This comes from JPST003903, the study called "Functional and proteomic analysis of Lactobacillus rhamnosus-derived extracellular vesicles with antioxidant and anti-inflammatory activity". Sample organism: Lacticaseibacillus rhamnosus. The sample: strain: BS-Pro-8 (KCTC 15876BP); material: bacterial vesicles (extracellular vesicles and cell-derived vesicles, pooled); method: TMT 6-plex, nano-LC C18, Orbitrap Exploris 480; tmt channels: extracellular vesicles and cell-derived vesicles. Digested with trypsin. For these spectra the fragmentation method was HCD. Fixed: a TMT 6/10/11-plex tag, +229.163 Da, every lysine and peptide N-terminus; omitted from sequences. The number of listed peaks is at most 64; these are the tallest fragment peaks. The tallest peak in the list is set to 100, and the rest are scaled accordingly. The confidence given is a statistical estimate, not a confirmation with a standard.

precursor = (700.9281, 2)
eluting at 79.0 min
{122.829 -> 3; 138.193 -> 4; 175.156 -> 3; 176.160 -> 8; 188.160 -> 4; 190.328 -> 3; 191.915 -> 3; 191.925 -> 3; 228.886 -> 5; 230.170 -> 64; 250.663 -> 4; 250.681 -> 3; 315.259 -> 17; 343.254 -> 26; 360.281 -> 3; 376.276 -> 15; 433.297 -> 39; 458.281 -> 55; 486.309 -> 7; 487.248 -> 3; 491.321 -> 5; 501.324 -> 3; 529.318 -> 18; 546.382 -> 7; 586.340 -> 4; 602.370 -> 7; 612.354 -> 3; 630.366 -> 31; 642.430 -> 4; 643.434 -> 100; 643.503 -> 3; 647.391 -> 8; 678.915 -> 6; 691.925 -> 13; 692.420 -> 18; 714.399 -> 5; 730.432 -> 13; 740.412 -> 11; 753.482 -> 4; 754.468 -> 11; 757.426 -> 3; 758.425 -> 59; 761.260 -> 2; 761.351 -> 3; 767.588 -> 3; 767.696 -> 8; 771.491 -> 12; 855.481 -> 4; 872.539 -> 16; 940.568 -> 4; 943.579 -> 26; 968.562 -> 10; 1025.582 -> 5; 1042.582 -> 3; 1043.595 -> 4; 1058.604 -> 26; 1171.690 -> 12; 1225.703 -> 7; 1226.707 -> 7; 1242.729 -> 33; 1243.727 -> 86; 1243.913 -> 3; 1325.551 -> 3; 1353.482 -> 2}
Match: IDATQPIGK
Assignment confidence: confident, 99%
Molecular formula: C57[13C]8H111N13[15N]2O18; Intensity explained: 69%; Measured neutral mass: 1399.842 Da
Fragment assignments:
{122.829 -> 3 (n/a); 138.193 -> 4 (n/a); 175.156 -> 3 (n/a); 176.160 -> 8 (n/a); 188.160 -> 4 (n/a); 190.328 -> 3 (n/a); 191.915 -> 3 (n/a); 191.925 -> 3 (n/a); 228.886 -> 5 (n/a); 230.170 -> 64 (cleaved tag); 250.663 -> 4 (n/a); 250.681 -> 3 (n/a); 315.259 -> 17 (a1); 343.254 -> 26 (b1); 360.281 -> 3 (n/a); 376.276 -> 15 (y1); 433.297 -> 39 (y2); 458.281 -> 55 (b2); 486.309 -> 7 (n/a); 487.248 -> 3 (n/a); 491.321 -> 5 (n/a); 501.324 -> 3 (a3); 529.318 -> 18 (b3); 546.382 -> 7 (y3); 586.340 -> 4 (n/a); 602.370 -> 7 (a4); 612.354 -> 3 (b4-H2O); 630.366 -> 31 (b4); 642.430 -> 4 (n/a); 643.434 -> 100 (y4); 643.503 -> 3 (n/a); 647.391 -> 8 (n/a); 678.915 -> 6 (n/a); 691.925 -> 13 (prec-H2O(2+)); 692.420 -> 18 (prec-NH3(2+)); 714.399 -> 5 (n/a); 730.432 -> 13 (a5); 740.412 -> 11 (b5-H2O); 753.482 -> 4 (n/a); 754.468 -> 11 (y5-NH3); 757.426 -> 3 (n/a); 758.425 -> 59 (b5); 761.260 -> 2 (n/a); 761.351 -> 3 (n/a); 767.588 -> 3 (n/a); 767.696 -> 8 (n/a); 771.491 -> 12 (y5); 855.481 -> 4 (b6); 872.539 -> 16 (y6); 940.568 -> 4 (a7); 943.579 -> 26 (y7); 968.562 -> 10 (b7); 1025.582 -> 5 (b8); 1042.582 -> 3 (n/a); 1043.595 -> 4 (n/a); 1058.604 -> 26 (y8); 1171.690 -> 12 (n/a); 1225.703 -> 7 (n/a); 1226.707 -> 7 (n/a); 1242.729 -> 33 (n/a); 1243.727 -> 86 (n/a); 1243.913 -> 3 (n/a); 1325.551 -> 3 (n/a); 1353.482 -> 2 (n/a)}